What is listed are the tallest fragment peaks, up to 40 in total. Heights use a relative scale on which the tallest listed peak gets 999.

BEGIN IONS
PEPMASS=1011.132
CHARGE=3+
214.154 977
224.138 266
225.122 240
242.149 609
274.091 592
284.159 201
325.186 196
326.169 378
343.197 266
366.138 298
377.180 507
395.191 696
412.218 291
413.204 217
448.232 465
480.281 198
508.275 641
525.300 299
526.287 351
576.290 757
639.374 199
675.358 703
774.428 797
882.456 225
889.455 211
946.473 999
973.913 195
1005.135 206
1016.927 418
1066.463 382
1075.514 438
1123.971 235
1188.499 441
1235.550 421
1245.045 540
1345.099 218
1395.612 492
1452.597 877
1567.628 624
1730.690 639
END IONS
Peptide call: QLTSLLEDVSSKYDGC(cam)C(cam)EGDVVQC(cam)IR [99%]
PTMs: carbamidomethylation on C16, carbamidomethylation on C17 and carbamidomethylation on C24
Backbone bonds with an ion: 18 of 25
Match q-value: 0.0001
Neutral mass: 3030.374 Da
Peak assignments:
448.232: y3
576.290: y4
675.358: y5
774.428: y6
889.455: y7
946.473: y8
1075.514: y9
1235.550: y10
1452.597: y12
1567.628: y13
1730.690: y14
1016.927: y17++
1066.463: y18++
1123.971: y19++
1188.499: y20++
1245.045: y21++
1345.099: y23++
1395.612: y24++
242.149: b2
343.197: b3
224.138: b2-H2O
225.122: b2-NH3
325.186: b3-H2O
326.169: b3-NH3
412.218: b4-H2O
413.204: b4-NH3
525.300: b5-H2O
526.287: b5-NH3
639.374: b6-NH3
882.456: b8-H2O
214.154: a2
1005.135: p-H2O+++

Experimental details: The proteins had been digested by trypsin.